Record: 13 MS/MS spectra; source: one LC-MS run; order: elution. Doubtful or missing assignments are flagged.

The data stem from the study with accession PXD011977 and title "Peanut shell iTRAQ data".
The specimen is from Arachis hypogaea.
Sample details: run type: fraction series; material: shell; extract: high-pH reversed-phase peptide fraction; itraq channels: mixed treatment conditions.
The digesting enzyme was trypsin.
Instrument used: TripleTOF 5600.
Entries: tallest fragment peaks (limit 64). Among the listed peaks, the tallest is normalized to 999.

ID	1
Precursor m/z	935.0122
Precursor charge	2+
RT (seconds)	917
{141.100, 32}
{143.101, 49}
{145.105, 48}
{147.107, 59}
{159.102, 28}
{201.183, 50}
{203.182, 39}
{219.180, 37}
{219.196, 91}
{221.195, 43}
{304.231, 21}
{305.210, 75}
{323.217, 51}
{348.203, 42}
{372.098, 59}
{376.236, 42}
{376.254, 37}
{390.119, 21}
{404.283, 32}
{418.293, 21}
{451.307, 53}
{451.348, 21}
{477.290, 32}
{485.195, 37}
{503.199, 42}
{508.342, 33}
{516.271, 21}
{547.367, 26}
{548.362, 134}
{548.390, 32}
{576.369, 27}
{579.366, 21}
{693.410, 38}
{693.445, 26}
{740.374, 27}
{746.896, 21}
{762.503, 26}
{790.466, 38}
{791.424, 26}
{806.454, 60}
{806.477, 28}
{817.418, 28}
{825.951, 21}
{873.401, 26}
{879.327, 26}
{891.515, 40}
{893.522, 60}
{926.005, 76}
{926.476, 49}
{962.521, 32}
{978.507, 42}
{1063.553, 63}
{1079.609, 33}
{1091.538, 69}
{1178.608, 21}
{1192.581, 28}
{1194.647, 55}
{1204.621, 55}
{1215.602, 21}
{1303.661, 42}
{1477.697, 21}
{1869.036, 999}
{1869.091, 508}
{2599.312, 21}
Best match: no confident match

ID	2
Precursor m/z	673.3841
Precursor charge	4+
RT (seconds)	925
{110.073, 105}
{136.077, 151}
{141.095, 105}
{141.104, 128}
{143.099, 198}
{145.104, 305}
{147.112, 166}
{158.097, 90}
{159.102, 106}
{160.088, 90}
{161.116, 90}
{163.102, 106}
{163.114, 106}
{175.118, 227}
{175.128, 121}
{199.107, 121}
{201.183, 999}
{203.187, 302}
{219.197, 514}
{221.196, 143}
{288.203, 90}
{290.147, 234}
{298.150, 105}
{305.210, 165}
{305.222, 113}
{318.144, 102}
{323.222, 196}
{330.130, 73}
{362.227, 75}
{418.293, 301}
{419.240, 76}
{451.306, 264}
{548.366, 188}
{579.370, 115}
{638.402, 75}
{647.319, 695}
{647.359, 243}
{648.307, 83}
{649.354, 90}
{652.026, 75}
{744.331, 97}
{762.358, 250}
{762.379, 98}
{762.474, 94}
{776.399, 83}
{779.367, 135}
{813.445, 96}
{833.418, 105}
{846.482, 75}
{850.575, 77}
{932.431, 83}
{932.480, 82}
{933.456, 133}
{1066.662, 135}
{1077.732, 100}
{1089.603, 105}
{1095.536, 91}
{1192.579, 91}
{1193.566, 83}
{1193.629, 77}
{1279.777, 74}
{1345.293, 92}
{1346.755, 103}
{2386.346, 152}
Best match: (itraq8)-IK(itraq8)TDK(itraq8)PYGIN(deam)GGMNLR [0.95]
Monoisotopic mass: 2689.5353 Da | Bond coverage: 9 of 15
Marked peaks: 647.319 y6, 418.293 b1, 762.358 y7, 175.118 y1, 305.210 intact tag, 2386.346 b14-NH3, 136.077 imm Y, 1066.662 b4, 318.144 int(PYG), 1192.579 y11, 1095.536 y10, 288.203 y2, 932.480 y9

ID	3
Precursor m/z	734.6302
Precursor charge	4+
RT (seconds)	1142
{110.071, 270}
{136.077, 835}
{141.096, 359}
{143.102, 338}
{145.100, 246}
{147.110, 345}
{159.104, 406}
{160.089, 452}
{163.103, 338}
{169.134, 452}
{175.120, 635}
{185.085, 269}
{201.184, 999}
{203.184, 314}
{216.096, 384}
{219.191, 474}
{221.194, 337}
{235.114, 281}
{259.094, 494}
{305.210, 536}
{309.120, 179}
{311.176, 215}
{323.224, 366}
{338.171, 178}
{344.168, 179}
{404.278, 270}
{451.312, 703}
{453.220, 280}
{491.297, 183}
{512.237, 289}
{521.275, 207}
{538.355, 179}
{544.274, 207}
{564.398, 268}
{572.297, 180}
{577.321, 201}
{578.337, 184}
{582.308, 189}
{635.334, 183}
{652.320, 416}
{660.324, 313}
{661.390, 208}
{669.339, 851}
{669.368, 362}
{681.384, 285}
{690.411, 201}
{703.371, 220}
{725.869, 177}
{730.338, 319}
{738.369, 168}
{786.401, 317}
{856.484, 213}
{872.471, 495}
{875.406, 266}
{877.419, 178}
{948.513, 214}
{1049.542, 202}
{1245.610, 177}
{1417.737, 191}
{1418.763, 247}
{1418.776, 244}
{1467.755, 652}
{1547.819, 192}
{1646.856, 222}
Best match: LSQSQADYISVPVEGPYK(itraq8)PPHYR [0.90]
Monoisotopic mass: 2934.5183 Da | Bond coverage: 9 of 22
Marked peaks: 669.339 y5, 136.077 imm Y, 175.120 y1, 305.210 intact tag, 872.471 y12 2+, 652.320 y5-NH3, 730.338 b7, 681.384 y8 2+, 110.071 imm H, 875.406 b8-H2O, 1418.776 y9, 311.176 b3-H2O, 544.274 b5, 1547.819 y10, 572.297 y4

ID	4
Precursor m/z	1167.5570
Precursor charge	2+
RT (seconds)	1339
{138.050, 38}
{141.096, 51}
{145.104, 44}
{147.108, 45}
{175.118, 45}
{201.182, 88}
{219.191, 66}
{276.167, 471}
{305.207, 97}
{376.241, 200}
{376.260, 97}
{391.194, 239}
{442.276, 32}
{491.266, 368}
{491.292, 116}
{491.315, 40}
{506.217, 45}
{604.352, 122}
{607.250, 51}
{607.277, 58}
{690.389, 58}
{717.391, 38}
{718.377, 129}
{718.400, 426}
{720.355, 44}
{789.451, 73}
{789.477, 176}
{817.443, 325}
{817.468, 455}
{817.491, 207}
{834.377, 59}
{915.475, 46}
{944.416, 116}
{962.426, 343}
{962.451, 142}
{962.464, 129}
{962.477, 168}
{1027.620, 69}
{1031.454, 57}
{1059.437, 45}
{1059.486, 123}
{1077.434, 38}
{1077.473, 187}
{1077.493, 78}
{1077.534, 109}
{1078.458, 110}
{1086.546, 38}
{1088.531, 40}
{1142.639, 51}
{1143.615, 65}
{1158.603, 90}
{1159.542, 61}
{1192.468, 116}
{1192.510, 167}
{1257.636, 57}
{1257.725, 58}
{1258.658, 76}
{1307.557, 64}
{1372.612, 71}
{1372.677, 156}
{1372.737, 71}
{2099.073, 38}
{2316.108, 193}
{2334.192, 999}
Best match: (itraq8)-ADLNVPLDDN(deam)QNITDDTR [0.99]
Monoisotopic mass: 2333.1290 Da | Bond coverage: 13 of 17
Marked peaks: 276.167 y2, 817.468 b5, 718.400 b4, 391.194 y3, 1077.473 y9, 789.477 a5, 1192.510 y10, 1372.677 b10, 962.451 y8, 1059.486 y9-H2O, 604.352 b3, 1027.620 b7, 1307.557 y11, 607.277 y5, 1142.639 b8, 506.217 y4, 175.118 y1, 720.355 y6

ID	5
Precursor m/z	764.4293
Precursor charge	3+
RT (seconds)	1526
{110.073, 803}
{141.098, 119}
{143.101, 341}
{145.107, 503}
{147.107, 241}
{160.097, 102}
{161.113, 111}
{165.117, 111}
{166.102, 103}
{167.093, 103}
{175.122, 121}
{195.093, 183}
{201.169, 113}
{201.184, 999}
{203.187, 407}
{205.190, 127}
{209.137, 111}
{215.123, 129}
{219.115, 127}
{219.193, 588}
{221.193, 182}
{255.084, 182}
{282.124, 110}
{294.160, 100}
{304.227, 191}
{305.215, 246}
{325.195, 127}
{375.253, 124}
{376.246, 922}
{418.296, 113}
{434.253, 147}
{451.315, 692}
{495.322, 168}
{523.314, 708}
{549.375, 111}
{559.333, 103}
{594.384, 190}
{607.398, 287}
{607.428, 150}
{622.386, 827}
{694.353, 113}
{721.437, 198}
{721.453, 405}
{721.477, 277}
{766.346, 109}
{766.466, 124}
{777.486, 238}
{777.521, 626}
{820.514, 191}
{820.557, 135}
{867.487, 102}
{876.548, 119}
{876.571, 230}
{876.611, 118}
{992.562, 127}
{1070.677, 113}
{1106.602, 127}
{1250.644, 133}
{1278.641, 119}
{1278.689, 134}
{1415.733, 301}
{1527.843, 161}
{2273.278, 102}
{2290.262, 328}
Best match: (itraq8)-AFVVVGDNN(deam)GHVGLGVK(itraq8) [0.90]
Monoisotopic mass: 2290.2895 Da | Bond coverage: 13 of 16
Marked peaks: 376.246 b1, 622.386 b3, 110.073 imm H, 523.314 b2, 451.315 y1, 777.521 y5, 721.453 b4, 1415.733 b11, 607.398 y3, 876.571 y6, 820.514 b5, 594.384 a3, 495.322 a2, 992.562 b7, 1106.602 b8, 1278.641 b10, 1070.677 y8

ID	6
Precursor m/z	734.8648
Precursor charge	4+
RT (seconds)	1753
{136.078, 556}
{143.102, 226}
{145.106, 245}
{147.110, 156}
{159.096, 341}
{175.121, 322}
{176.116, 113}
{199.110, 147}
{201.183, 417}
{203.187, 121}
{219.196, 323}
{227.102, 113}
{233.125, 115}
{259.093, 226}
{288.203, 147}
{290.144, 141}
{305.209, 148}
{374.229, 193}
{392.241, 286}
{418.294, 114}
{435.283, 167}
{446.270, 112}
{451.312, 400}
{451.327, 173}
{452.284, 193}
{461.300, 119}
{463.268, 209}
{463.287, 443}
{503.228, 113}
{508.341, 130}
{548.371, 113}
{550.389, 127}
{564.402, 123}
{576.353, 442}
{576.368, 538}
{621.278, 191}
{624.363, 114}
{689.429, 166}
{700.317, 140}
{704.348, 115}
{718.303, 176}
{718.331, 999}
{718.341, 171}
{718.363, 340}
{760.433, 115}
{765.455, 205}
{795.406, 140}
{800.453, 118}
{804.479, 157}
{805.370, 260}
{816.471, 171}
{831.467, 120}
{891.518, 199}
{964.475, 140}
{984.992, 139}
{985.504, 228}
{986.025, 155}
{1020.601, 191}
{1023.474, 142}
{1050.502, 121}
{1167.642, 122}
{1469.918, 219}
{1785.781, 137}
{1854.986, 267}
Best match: (itraq8)-SALLN(deam)SFISRPYAENYSPTTEDR [0.95]
Monoisotopic mass: 2935.4506 Da | Bond coverage: 12 of 22
Marked peaks: 136.078 imm Y, 576.368 b3, 463.287 b2, 175.121 y1, 392.241 b1, 1854.986 b14, 805.370 y7, 891.518 b6, 621.278 y5, 718.341 y6, 435.283 a2, 804.479 b5, 1023.474 y17 2+, 290.144 y2, 700.317 y6-H2O, 1785.781 y15, 548.371 a3

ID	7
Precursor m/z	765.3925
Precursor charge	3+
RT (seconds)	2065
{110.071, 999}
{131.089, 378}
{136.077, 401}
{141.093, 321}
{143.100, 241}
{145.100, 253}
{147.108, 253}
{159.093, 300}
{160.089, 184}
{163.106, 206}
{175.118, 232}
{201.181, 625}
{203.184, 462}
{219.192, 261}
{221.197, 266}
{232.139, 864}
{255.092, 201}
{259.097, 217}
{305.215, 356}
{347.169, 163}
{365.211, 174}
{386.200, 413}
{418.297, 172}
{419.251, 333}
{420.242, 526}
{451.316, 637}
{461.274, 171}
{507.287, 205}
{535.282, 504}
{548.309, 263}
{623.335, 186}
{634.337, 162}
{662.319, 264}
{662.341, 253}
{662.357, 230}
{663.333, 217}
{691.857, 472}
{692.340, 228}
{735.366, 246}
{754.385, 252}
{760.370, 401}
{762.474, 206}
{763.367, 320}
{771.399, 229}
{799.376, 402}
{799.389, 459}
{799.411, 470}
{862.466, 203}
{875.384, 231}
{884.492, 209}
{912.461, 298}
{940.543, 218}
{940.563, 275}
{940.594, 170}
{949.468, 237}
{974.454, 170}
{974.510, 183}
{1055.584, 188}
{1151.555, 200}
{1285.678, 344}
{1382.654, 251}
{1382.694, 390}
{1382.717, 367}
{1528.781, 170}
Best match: (itraq8)-N(deam)QNHLPPTLVDLNWN(deam)GR [0.55]; (itraq8)-NQN(deam)HLPPTLVDLNWN(deam)GR [0.35]; (itraq8)-NQ(deam)NHLPPTLVDLNWN(deam)GR [0.05]
The fragments leave the site open.
Marked peaks (first sequence): 110.071 imm H, 232.139 y2, 420.242 b1, 535.282 y9-H2O 2+, 691.857 y12 2+, 799.411 b4, 760.370 y6, 1382.717 y12, 305.215 intact tag, 1285.678 y11, 159.093 imm W, 662.341 b3, 175.118 y1, 875.384 y7, 623.335 int(PPTLVD), 974.510 b14 2+, 974.454 y8, 347.169 y3, 634.337 a3

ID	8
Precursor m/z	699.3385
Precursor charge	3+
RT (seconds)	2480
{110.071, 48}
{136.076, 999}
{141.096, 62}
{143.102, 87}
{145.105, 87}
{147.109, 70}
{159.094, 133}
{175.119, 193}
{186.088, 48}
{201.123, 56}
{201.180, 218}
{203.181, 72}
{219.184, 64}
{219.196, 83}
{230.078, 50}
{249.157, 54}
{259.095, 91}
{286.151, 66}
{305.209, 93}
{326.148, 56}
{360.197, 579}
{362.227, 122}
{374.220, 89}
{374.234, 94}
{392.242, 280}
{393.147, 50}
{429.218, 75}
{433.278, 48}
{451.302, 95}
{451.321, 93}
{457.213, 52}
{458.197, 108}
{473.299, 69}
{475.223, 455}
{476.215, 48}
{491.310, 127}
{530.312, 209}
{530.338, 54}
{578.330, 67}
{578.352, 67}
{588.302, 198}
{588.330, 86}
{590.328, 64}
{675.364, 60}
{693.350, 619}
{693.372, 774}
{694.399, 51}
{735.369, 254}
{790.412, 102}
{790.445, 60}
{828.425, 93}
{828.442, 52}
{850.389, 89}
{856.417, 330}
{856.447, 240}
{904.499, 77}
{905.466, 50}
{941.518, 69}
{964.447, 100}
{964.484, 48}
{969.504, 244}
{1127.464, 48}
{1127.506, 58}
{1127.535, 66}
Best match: (itraq8)-SVSDYLYNN(deam)FLN(deam)GQR [0.90]; (itraq8)-SVSDYLYN(deam)NFLN(deam)GQR [0.10]
The fragments leave the site open.
Monoisotopic mass: 2095.0165 Da | Bond coverage: 13 of 14
Marked peaks (first sequence): 136.076 imm Y, 693.372 b4, 693.350 prec-H2O 3+, 360.197 y3, 475.223 y4, 392.242 b1, 735.369 y6, 969.504 b6, 856.447 b5, 588.302 y5, 175.119 y1, 491.310 b2, 458.197 y4-NH3, 964.447 y8, 305.209 intact tag, 850.389 y7, 941.518 a6, 473.299 b2-H2O, 578.352 b3, 286.151 y2-NH3, 675.364 b4-H2O, 1127.506 y9, 457.213 y4-H2O, 230.078 int(NN(deam))

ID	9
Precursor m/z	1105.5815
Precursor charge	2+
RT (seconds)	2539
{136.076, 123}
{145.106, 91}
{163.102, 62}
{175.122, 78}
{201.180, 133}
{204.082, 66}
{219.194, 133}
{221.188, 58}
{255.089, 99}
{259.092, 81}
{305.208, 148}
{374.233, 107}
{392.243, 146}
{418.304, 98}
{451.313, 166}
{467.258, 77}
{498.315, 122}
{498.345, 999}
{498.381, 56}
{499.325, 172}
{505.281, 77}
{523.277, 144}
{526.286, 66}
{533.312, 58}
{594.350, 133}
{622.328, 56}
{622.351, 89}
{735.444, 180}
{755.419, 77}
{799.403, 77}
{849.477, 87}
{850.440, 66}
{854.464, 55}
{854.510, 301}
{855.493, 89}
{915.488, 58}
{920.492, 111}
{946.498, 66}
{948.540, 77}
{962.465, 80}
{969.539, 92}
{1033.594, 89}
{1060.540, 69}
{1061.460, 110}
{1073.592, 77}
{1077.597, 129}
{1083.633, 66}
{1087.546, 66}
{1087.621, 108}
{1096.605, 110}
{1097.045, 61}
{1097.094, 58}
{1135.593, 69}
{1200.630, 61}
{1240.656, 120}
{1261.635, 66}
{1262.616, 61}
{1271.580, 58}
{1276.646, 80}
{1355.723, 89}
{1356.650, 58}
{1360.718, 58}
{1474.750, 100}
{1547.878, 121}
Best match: (itraq8)-SMVINVEYN(deam)QLDPLLR as its M+1 isotope [0.75]; (itraq8)-SMVINVEYNQ(deam)LDPLLR as its M+1 isotope [0.15]
Marked peaks (first sequence): 498.345 y4, 854.510 y7, 735.444 b4, 392.243 b1, 523.277 b2, 594.350 a3, 1077.597 b7, 136.076 imm Y, 1240.656 b8, 1474.750 y12, 969.539 y8, 622.351 b3, 849.477 b5, 175.122 y1, 948.540 b6, 505.281 b2-H2O, 1261.635 y10, 1360.718 y11, 622.328 y10-H2O 2+

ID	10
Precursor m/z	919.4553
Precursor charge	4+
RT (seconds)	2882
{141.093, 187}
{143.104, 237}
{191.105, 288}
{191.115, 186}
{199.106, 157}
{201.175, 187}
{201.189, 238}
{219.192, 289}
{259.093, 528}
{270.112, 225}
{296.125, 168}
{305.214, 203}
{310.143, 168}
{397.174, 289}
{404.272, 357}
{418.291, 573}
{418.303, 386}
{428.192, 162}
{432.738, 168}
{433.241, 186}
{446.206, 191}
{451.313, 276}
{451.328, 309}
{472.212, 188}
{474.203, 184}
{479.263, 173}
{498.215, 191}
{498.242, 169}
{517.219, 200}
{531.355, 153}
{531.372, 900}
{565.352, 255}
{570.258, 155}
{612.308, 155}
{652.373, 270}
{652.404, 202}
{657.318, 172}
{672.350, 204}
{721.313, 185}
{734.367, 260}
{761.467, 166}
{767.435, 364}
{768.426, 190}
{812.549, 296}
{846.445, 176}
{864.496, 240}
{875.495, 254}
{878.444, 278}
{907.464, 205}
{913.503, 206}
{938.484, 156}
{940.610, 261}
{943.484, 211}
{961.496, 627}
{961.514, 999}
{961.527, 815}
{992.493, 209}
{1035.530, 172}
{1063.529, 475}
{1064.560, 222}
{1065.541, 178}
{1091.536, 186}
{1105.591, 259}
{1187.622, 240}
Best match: (itraq8)-VSQN(deam)GSNAPGDGFAFFIAPTDTTIPPN(deam)SGGK(itraq8) [0.85]
Monoisotopic mass: 3673.8361 Da | Bond coverage: 8 of 30
Marked peaks: 961.527 y7, 1063.529 b8, 878.444 b6, 451.313 y1, 565.352 y3, 992.493 b7, 305.214 intact tag, 652.404 y4, 433.241 y6 2+ M+1, 1035.530 a8, 432.738 y6 2+

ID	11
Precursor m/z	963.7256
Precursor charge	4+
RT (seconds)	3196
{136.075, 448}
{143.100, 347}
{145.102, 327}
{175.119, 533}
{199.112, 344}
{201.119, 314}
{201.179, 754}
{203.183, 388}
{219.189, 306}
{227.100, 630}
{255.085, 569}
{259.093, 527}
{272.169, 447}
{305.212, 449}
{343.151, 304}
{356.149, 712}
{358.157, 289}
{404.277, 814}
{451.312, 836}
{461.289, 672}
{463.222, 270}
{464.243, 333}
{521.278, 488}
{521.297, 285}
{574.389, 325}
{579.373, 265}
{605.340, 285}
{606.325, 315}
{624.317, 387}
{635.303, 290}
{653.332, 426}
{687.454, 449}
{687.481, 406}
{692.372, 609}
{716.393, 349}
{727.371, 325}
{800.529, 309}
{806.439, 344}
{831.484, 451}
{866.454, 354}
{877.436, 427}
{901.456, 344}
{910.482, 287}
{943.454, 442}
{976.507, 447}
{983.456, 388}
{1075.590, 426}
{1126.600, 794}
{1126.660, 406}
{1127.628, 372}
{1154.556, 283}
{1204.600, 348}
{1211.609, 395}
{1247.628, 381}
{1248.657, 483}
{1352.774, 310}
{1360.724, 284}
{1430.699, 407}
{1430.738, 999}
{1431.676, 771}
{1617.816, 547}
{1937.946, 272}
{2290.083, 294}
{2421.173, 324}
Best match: (itraq8)-TDSRPSIAN(deam)LAGENSFIDN(deam)LPEEVVANSYGLPR [0.45]; (itraq8)-TDSRPSIAN(deam)LAGENSFIDNLPEEVVANSYGLPR as its M+1 isotope [0.25]; (itraq8)-TDSRPSIAN(deam)LAGEN(deam)SFIDNLPEEVVANSYGLPR [0.10]
Marked peaks (first sequence): 1430.738 y13, 692.372 y6, 1617.816 b13, 175.119 y1, 521.278 b2, 305.212 intact tag, 136.075 imm Y, 272.169 y2, 976.507 y9, 877.436 y8, 1075.590 y10, 1211.609 b20 2+, 866.454 b14 2+, 716.393 b11 2+, 901.456 b15-NH3 2+, 2421.173 y22, 605.340 y5, 1360.724 b10

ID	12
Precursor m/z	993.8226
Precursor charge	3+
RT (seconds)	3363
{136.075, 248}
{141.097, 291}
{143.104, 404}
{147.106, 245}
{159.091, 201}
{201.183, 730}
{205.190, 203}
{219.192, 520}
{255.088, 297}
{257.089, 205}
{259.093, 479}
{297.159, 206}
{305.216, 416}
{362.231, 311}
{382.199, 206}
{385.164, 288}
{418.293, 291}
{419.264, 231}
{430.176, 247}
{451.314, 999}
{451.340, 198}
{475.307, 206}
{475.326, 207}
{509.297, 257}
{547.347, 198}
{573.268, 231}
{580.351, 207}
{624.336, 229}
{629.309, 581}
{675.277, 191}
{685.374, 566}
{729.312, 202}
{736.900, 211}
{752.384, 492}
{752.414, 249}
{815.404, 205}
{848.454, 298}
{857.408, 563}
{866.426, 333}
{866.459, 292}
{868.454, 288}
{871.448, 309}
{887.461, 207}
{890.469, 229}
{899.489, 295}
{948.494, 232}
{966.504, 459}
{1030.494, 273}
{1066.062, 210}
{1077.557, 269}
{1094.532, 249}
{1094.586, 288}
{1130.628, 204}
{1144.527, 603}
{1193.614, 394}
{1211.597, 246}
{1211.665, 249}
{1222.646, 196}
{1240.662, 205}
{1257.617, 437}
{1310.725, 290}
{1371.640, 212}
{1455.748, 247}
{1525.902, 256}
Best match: (itraq8)-GFDQFMNLVVDNTVEVN(deam)GN(deam)EK(itraq8) [0.45]; (itraq8)-GFDQFMNLVVDNTVEVNGN(deam)EK(itraq8) as its M+1 isotope [0.25]; (itraq8)-GFDQFMNLVVDN(deam)TVEVNGN(deam)EK(itraq8) [0.20]; (itraq8)-GFDQFMNLVVDN(deam)TVEVN(deam)GNEK(itraq8) [0.10]
Marked peaks (first sequence): 451.314 y1, 1144.527 b7, 752.384 b4, 966.504 y6, 1257.617 b8, 362.231 b1, 1030.494 b6, 509.297 b2, 752.414 y4, 1455.748 b10, 948.494 y6-H2O, 624.336 b3, 580.351 y2

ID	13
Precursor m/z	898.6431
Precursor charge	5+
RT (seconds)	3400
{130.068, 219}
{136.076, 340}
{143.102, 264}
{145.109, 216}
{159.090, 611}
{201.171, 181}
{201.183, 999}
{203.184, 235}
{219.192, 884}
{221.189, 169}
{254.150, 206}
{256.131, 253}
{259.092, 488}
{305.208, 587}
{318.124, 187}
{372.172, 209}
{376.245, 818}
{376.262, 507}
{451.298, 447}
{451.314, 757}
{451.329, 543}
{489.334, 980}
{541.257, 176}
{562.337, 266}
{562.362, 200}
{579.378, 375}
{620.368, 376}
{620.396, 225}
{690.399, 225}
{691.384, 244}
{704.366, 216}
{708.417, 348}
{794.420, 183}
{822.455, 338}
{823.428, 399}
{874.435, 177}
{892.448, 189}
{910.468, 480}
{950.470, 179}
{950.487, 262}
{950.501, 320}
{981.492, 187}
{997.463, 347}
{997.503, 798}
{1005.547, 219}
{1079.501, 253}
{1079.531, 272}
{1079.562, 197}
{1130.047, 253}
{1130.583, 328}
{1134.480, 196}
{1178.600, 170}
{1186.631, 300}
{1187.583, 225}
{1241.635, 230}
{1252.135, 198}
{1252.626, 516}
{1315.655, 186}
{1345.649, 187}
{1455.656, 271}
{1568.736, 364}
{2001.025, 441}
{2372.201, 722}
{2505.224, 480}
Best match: (itraq8)-AIMSNEEFDNLK(itraq8)EELMWEGSSVVMLSSDEQK(itraq8) as its M+1 isotope [0.98]
Monoisotopic mass: 4487.2314 Da | Bond coverage: 18 of 30
Marked peaks: 489.334 b2, 376.245 b1, 997.503 y6, 451.314 y1, 2372.201 b15, 159.090 imm W, 305.208 intact tag, 259.092 int(EE), 910.468 y5, 2001.025 b12, 823.428 y4, 620.368 b3, 579.378 y2, 1568.736 b11, 708.417 y3, 1186.631 b15 2+, 1079.531 b7, 1455.656 b10, 562.337 y2-NH3, 950.487 b6, 1130.047 b14 2+, 691.384 y3-NH3, 1241.635 y8, 690.399 y3-H2O, 372.172 int(EEL), 1252.135 b16 2+, 892.448 y5-H2O, 318.124 int(MW)